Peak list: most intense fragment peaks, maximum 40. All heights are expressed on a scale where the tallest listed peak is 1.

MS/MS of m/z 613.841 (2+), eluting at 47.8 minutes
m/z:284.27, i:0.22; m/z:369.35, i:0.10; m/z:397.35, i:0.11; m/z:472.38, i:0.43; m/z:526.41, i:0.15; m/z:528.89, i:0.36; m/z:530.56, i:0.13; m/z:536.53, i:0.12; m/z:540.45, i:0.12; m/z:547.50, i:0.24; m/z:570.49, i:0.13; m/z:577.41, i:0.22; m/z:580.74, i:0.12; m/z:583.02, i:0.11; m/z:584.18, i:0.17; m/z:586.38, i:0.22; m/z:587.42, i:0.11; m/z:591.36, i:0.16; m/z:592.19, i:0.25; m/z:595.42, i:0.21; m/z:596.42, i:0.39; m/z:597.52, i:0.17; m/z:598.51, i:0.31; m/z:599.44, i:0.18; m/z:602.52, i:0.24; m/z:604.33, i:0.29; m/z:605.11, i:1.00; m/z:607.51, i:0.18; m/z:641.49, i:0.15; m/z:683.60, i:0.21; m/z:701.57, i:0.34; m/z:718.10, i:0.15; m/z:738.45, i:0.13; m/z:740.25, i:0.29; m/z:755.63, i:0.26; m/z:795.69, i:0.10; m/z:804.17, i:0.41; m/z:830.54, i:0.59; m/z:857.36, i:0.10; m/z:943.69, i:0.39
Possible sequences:
1. GLLLEDNPSIR, 99%
Modifications: none; Formula: C53H91N15O18; Calculated monoisotopic mass: 1225.6667 Da; Explained intensity: 48%; Cleavages seen: 6 of 10; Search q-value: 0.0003; Residues whose order the peaks leave open: G1-L2, P8-R11
Identified fragments: 284.27 b3; 369.35 a4; 397.35 b4; 472.38 y4; 526.41 b5; 528.89 y9²⁺; 586.38 y5; 587.42 y5 13C; 605.11 p-H2O²⁺; 641.49 b6; 701.57 y6; 738.45 b7-NH3; 755.63 b7; 830.54 y7; 943.69 y8

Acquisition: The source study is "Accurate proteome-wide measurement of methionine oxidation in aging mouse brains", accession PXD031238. organism=Mus musculus. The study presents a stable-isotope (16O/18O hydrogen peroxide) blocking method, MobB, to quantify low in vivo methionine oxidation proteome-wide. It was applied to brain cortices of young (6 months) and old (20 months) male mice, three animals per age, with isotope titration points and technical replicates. Conditions of this sample: strain: C57BL/6; material: brain cortex. Proteins were proteolysed with trypsin. MS2 spectra: CID, acquired on Orbitrap Fusion Lumos. Expect fragment mass errors of up to 0.5 m/z.